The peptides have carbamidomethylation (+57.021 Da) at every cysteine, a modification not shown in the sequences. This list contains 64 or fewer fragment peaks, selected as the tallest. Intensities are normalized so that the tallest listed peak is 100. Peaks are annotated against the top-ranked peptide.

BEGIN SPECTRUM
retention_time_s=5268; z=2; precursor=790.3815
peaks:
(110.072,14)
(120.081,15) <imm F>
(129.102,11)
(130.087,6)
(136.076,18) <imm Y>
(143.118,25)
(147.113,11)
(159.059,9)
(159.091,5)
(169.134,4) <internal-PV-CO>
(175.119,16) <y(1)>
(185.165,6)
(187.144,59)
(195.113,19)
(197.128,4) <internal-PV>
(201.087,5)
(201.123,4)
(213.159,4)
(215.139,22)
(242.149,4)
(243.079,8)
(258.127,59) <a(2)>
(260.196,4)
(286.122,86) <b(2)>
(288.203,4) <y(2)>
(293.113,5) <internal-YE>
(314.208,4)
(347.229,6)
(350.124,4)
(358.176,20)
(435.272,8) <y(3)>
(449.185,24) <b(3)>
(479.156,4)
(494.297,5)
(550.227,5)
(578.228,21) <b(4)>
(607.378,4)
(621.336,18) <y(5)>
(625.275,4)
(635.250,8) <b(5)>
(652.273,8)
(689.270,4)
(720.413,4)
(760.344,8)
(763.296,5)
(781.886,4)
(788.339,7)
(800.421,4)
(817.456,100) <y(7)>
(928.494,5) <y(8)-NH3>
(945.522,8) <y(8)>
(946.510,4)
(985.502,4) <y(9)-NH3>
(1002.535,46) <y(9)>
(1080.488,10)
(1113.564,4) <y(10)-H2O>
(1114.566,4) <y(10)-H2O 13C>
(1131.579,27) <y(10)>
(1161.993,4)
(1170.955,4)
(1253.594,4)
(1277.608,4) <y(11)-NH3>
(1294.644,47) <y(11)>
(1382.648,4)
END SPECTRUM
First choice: (+26)-VCYEGQPVGEFIR
Match probability: 90%
PTMs: an acetaldehyde adduct on the N-terminus
Calculated monoisotopic mass: 1578.7501 Da
Intensity explained: 61%
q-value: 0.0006

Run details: This one is from Mus musculus. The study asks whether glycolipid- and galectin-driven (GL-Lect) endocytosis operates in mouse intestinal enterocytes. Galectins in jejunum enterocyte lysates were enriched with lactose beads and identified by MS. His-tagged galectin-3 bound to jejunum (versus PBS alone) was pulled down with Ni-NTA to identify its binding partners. Experimental condition: strain: C57BL/6; material: jejunum enterocytes. The peptides come from proteins digested with trypsin. Spectra were acquired by HCD fragmentation.